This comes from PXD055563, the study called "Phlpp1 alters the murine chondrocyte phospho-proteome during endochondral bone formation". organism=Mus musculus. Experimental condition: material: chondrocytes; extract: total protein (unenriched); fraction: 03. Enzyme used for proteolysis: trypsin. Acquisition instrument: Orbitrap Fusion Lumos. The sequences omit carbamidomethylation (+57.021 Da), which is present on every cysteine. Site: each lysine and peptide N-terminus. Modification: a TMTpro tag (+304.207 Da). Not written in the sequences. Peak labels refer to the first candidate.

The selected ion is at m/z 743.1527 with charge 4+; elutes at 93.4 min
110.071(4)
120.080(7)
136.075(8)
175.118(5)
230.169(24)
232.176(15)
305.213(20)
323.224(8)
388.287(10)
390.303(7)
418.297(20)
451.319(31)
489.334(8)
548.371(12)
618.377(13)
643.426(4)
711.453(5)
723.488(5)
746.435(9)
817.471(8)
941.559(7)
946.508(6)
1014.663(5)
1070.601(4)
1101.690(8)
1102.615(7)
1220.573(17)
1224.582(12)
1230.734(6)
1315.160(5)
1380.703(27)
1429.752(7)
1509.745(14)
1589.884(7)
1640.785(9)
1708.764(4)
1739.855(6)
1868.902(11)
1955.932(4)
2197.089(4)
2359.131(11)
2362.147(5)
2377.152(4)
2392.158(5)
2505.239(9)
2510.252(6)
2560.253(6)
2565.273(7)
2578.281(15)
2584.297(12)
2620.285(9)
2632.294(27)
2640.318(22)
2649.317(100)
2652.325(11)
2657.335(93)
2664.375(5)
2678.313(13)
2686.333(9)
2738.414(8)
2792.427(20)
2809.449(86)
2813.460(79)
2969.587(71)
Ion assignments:
y(1) +K 451.319
y(3) +MK 1014.663
y(4) +S 1101.690
y(5) +E 1230.734
y(8) +EMV 1589.884
b(1) +L 418.297
b(2) +A 489.334
b(3) +E 618.377
b(4) +Q 746.435
b(5) +A 817.471
b(6) +E 946.508
b(7) +R 1102.615
b(9) +YD 1380.703
b(10) +E 1509.745
b(11) +M 1640.785
b(12) +V 1739.855
b(13) +E 1868.902
b(14) +S 1955.932
a(1) 390.303
p 2969.587
Imm-Y 136.075
intact tag 305.213
Peptide: LAEQAERYDEMVESMKK (99%)
Modifications: only the fixed ones; Calculated mass: 2968.5820 Da; Backbone bonds with an ion: 14 of 16; Protein match: 14-3-3 protein epsilon (Ywhae, P62259); Protein positions: 13-29; Species: Mus musculus; Order not shown by the fragments: Y8-D9, M15-K16